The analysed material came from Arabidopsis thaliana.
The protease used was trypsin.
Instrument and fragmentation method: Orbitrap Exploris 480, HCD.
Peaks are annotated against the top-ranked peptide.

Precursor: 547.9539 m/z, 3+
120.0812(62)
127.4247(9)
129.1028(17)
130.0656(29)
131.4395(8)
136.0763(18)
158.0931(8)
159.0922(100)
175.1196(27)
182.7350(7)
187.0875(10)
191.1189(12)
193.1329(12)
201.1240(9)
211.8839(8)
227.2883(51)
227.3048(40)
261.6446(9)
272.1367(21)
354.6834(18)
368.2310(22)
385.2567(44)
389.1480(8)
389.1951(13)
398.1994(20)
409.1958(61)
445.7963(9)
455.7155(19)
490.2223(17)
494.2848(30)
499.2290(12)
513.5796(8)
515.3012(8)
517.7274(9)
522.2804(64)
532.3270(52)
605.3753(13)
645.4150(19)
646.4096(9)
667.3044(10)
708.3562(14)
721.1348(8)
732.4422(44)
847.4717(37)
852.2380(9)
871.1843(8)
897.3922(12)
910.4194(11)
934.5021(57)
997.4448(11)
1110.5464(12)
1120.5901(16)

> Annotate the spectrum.
175.1196 [y1 +R] | 385.2567 [y3 +PI] | 193.1329 [y3++] | 532.3270 [y4 +F] | 645.4150 [y5 +L] | 732.4422 [y6 +S] | 847.4717 [y7 +D] | 934.5021 [y8 +S] | 1120.5901 [y9 +W] | 272.1367 [b2 +RD] | 409.1958 [b3 +H] | 522.2804 [b4 +L] | 261.6446 [b4++] | 708.3562 [b5 +W] | 354.6834 [b5++] | 398.1994 [b6++ +S] | 910.4194 [b7 +D] | 455.7155 [b7++] | 997.4448 [b8 +S] | 499.2290 [b8++] | 1110.5464 [b9 +L] | 158.0931 [y1-NH3] | 368.2310 [y3-NH3] | 515.3012 [y4-NH3] | 389.1951 [b6-H2O++] | 490.2223 [b8-H2O++] | 494.2848 [a4] | 201.1240 [int. SL] | 389.1480 [int. WSD] | 120.0812 [immonium F] | 159.0922 [immonium W]

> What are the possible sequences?
RDHLWSDSLFPIR (confident)